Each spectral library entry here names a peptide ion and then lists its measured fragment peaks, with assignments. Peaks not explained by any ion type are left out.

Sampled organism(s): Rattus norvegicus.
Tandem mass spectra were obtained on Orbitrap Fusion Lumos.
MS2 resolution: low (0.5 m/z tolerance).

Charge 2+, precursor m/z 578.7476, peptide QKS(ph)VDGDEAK
	129.16: 100 (y1-H2O)
	147.01: 26 (y1)
	218.16: 50 (y2)
	239.12: 28 (b2-H2O)
	240.11: 33 (b2-NH3)
	347.15: 11 (y3)
	519.33: 24 (y5)
	634.22: 28 (y6)
	635.26: 9 (y6 isotope)
	733.41: 9 (y7)
	802.34: 32 (y8-H3PO4)
	803.29: 11 (y8-H3PO4 isotope)
Confidence: high, 99%